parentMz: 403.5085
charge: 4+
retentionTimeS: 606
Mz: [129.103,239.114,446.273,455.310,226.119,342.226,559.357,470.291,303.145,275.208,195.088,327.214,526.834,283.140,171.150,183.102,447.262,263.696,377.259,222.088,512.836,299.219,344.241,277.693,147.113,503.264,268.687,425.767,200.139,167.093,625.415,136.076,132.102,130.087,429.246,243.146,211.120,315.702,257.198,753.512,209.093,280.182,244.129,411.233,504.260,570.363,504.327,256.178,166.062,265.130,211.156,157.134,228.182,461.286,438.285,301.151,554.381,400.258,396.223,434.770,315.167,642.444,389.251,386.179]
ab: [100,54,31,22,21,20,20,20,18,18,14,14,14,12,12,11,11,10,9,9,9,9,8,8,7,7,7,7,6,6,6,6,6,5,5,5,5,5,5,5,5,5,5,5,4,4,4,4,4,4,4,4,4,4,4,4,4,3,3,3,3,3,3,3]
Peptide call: RVAKVAKDAILGNKK (confident)
PTMs: none | Chemical formula: C71H131N23O19 | Backbone bonds with an ion: 13 of 14 | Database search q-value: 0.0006 | Source protein: Viral histone-like protein (hupB, A0A0K2GIF8) | Location: 82-96 | Neutral mass: 1610.005 Da | Order not fixed by the main ion series: R1-V2
Identified fragments:
ion	m/z
y1-H2O	129.103
y1-NH3	130.087
y1	147.113
a2	228.182
b2	256.178
y2-H2O	257.198
b5-H2O^2+	268.687
y2	275.208
b5^2+	277.693
y5^2+	280.182
a3	299.219
internal-AKD	315.167
b3	327.214
b7^2+	377.259
y3	389.251
b8-H2O^2+	425.767
y4-NH3	429.246
b8^2+	434.770
b4-NH3	438.285
y4	446.273
b4	455.310
b9-H2O^2+	461.286
b9^2+	470.291
b10^2+	526.834
b5	554.381
y5	559.357
b6	625.415
b7	753.512

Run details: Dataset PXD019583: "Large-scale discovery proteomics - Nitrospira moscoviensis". The biological source of the sample is Nitrospira moscoviensis. The sample: strain: M-1; genome: NZ_CP011801.1; material: cells; medium: NOB mineral salts medium with nitrite; setting: membrane bioreactor, steady state; extract: membrane protein fraction (DDM solubilised). The digest was prepared with chymotrypsin. Mass spectrometer: Q Exactive.